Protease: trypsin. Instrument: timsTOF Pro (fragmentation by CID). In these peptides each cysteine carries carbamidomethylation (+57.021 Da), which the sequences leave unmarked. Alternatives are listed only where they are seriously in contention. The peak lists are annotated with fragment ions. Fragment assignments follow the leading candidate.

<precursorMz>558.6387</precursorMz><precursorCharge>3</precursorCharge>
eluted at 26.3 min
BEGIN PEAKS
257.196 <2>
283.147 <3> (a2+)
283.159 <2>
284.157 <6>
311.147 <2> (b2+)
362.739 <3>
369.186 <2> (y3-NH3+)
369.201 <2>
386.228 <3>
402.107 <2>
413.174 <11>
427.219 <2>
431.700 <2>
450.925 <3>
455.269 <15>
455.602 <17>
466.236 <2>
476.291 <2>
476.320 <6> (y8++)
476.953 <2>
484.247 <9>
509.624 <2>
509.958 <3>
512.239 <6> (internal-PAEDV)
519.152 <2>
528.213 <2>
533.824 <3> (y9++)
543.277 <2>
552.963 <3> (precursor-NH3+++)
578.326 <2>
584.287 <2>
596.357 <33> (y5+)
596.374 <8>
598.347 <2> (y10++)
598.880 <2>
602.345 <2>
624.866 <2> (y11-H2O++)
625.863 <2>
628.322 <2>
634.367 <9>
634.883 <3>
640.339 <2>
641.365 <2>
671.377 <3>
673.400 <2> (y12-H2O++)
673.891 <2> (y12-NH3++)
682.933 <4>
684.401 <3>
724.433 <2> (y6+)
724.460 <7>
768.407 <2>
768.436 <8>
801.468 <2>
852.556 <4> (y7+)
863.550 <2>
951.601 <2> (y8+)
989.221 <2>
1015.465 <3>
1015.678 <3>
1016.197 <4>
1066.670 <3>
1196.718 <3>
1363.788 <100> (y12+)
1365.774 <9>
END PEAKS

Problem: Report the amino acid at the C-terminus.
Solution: R = arginine.

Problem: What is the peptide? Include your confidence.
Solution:
  FYPAEDVKKPLPNR (confident)